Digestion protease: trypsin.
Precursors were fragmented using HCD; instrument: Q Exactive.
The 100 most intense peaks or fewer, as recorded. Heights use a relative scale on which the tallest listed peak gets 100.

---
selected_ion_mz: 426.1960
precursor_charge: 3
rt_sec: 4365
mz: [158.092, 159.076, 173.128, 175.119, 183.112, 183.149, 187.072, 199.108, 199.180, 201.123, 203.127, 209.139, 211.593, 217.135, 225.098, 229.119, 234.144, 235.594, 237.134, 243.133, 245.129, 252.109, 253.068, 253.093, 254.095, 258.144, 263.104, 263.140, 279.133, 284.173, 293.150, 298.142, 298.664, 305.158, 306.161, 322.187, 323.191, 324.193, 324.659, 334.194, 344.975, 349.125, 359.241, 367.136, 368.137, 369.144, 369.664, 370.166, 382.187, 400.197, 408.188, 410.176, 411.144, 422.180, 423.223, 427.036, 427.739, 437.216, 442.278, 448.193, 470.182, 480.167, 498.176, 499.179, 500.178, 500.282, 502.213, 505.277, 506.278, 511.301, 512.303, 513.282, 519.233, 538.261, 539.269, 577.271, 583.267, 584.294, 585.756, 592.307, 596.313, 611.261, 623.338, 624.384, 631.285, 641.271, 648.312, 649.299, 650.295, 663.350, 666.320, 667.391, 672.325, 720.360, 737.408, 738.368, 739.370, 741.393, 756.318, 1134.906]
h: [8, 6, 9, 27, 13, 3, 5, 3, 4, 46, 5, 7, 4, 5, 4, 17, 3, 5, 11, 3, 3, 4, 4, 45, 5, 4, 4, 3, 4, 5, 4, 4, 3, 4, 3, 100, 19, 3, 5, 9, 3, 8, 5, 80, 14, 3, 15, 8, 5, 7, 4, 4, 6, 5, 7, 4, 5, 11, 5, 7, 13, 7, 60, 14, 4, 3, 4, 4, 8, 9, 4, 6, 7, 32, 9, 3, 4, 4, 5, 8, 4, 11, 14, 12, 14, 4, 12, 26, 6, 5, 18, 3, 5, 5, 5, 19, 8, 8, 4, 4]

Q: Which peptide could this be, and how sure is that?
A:
- DHNMLQTDFR (prob. 0.99)

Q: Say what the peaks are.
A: 175.12 is y1 | 322.19 is y2 | 437.22 is y3 | 538.26 is y4 | 666.32 is y5 | 253.09 is b2 | 367.14 is b3 | 498.18 is b4 | 611.26 is b5 | 158.09 is y1-NH3 | 305.16 is y2-NH3 | 648.31 is y5-H2O | 649.30 is y5-NH3 | 324.66 is y5-H2O++ | 349.13 is b3-H2O | 480.17 is b4-H2O | 225.10 is a2 | 470.18 is a4 | 583.27 is a5 | 252.11 is internal-HN | 263.10 is internal-DF | 254.10 is b2 isotope | 323.19 is y2 isotope | 324.19 is y2 2nd isotope | 368.14 is b3 isotope | 369.14 is b3 2nd isotope | 499.18 is b4 isotope | 500.18 is b4 2nd isotope | 539.27 is y4 isotope

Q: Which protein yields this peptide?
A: Aconitate hydratase A (aco, O67656), residues 65 to 74.

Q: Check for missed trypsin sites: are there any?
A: No site was missed.